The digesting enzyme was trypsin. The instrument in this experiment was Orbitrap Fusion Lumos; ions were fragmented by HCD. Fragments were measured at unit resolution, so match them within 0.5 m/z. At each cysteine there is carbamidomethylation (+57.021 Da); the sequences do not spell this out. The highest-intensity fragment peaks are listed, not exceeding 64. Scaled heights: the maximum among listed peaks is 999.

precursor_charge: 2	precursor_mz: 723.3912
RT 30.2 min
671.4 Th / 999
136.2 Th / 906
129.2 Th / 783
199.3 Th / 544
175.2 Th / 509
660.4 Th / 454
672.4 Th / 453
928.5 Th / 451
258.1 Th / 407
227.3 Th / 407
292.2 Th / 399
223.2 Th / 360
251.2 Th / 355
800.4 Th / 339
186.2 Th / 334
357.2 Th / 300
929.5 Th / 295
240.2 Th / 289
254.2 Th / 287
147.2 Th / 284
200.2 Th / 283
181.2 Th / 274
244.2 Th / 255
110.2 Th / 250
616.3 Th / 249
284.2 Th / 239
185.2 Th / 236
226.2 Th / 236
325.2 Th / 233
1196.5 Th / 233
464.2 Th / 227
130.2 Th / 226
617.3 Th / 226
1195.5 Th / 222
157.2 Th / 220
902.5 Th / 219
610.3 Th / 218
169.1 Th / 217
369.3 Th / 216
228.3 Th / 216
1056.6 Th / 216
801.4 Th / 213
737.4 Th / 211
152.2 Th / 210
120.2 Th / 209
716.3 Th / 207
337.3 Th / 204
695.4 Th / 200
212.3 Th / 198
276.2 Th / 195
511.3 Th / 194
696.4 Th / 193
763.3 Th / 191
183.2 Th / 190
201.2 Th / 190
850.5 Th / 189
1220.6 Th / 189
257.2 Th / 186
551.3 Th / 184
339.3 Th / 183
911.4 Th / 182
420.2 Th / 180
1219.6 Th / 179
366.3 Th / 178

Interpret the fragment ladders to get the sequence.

Given a precursor m/z of 723.3912 and a charge of 2+, the neutral mass equals 1444.768 Da.

y ladder, starting at 19.018 for water plus a proton, read from the C-terminus:
y1 175.2: +156.2 = R
y2 276.2: +101.0 = T
y ion 671.4: +395.2 = residues not identified by this step
y ion 800.4: +129.0 = E
y ion 928.5: +128.1 = K/Q
y ion 1056.6: +128.1 = K/Q
y ion 1219.6: +163.0 = Y
Spacing between the final y ion and MH+: 226.2 = a gap (could be E + P, or L/I + L/I, in either order)

Together the steps give <gap 226.2>Y(K/Q)(K/Q)E<gap 395.2>TR, with each open stretch written as its mass.

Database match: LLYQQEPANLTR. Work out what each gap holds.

226.2 = LL (calculated 226.168)
395.2 = PANL (calculated 395.217)
Whole peptide: calculated 1444.767 Da, measured 1444.768.

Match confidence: 0.99
Labelled peaks: 175.2 = y1, 276.2 = y2, 671.4 = y6, 800.4 = y7, 928.5 = y8, 1056.6 = y9, 1219.6 = y10, 610.3 = y10++, 227.3 = b2, 157.2 = y1-H2O, 199.3 = a2, 136.2 = immonium Y, 672.4 = y6 isotope, 801.4 = y7 isotope, 929.5 = y8 isotope